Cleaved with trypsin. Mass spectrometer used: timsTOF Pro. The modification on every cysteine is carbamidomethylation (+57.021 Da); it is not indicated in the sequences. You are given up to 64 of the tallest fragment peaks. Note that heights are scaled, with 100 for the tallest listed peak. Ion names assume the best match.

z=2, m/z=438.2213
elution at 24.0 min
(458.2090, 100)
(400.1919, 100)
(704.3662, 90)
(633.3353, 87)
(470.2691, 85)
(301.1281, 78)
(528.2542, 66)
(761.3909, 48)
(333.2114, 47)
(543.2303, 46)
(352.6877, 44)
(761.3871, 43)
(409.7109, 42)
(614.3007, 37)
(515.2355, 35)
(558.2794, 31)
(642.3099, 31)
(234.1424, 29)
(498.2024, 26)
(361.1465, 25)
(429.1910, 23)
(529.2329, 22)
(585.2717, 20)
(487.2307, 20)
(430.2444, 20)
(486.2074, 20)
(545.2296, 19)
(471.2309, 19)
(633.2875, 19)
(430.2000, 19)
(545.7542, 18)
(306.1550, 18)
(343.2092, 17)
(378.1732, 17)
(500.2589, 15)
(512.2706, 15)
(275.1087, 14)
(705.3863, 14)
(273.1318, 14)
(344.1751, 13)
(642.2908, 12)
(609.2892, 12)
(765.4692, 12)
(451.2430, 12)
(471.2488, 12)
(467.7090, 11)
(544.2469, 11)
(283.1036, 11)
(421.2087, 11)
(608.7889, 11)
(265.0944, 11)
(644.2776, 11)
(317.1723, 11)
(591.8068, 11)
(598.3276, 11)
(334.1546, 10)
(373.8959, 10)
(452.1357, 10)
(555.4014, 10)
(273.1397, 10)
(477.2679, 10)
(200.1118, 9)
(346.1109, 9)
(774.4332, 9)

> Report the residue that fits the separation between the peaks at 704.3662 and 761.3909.
The gap equals 57.0247 and corresponds to glycine (G), which has a residue mass of 57.0215.

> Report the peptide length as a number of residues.
9 residues long.

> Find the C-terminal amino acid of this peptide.
K, that is, lysine.

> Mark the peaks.
| m/z | ion |
|---|---|
| 234.1424 | y2 |
| 333.2114 | y3 |
| 470.2691 | y4 |
| 633.3353 | y5 |
| 317.1723 | y5^2 |
| 704.3662 | y6 |
| 352.6877 | y6^2 |
| 761.3909 | y7 |
| 409.7109 | y8^2 |
| 543.2303 | b6 |
| 642.2908 | b7 |
| 344.1751 | y6-17^2 |
| 515.2355 | a6 |
| 614.3007 | a7 |
| 471.2309 | AYHV internal |
| 487.2307 | YHVS internal |

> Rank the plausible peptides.
GGGAYHVSK [99%]

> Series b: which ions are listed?
b6 and b7.

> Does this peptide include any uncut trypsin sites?
Zero missed sites.

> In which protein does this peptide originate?
TonB-dependent receptor (CCNA_00028, A0A0H3C5S7), residues 689 to 697.